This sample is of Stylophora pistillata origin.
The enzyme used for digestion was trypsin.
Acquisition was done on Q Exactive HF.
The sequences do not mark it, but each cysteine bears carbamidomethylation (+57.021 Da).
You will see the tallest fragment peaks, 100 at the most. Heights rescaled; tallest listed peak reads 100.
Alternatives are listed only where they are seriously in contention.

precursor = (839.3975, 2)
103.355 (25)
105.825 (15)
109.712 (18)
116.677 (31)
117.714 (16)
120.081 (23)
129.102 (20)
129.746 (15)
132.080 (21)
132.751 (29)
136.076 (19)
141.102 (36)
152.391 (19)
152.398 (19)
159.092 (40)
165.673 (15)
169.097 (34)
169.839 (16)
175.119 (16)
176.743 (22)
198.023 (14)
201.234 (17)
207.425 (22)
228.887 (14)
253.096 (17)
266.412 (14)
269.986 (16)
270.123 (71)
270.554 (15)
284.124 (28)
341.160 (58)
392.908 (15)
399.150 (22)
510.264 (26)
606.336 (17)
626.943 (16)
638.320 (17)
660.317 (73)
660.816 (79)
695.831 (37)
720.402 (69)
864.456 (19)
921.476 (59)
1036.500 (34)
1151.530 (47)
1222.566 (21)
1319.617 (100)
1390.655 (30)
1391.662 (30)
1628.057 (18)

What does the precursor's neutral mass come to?
M = (m/z − 1.00728) × 2 = 1676.780 Da.

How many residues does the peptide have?
16 residues.

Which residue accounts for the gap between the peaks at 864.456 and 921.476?
The residue mass of glycine (G) is 57.021, which matches the gap of 57.020.

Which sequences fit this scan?
1. WTAPADDGGSPITAYR: high

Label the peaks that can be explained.
136.076	Y immonium
141.102	AP-CO internal
159.092	W immonium
169.097	AP internal
175.119	y1
270.123	b2-H2O
284.124	PAD internal
341.160	b3-H2O
399.150	PADD internal
510.264	y4
660.317	y13^2+
660.816	y13^2+ iso1
695.831	y14^2+
720.402	y6
864.456	y8
921.476	y9
1036.500	y10
1151.530	y11
1222.566	y12
1319.617	y13
1390.655	y14
1391.662	y14 iso1